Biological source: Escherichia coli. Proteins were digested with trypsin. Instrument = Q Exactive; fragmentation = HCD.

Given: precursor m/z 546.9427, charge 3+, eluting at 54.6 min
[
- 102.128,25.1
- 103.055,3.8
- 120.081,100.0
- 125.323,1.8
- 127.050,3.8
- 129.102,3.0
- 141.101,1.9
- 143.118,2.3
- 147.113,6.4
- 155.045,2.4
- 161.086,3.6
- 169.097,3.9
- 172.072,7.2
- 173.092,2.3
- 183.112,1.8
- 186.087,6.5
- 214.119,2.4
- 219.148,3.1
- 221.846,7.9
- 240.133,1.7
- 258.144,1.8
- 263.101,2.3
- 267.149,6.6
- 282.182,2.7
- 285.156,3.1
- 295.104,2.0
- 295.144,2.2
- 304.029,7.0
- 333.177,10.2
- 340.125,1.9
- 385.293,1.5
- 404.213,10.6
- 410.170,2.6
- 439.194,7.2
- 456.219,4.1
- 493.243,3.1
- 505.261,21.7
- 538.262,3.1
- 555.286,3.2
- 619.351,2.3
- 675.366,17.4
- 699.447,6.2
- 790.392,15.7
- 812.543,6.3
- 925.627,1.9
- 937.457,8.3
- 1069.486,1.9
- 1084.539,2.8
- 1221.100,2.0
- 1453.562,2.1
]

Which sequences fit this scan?
GNANVVFFDGITAGEK
ID confidence: 99%

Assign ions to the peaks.
- 120.081: imm F
- 129.102: y1-H2O
- 147.113: y1
- 155.045: b2-NH3
- 172.072: b2
- 173.092: internal TA
- 186.087: internal NA
- 214.119: internal NV
- 258.144: y2-H2O
- 263.101: internal FD
- 267.149: internal FF-CO
- 285.156: internal ANV
- 295.144: internal FF
- 333.177: y3
- 340.125: b4-NH3
- 404.213: y4
- 410.170: internal FFD
- 439.194: b5-NH3
- 456.219: b5
- 505.261: y5
- 538.262: b6-NH3
- 555.286: b6
- 675.366: y7
- 790.392: y8
- 937.457: y9
- 1084.539: y10

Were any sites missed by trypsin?
Zero.

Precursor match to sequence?
A theoretical m/z of 546.9423 puts the error at +0.8 ppm.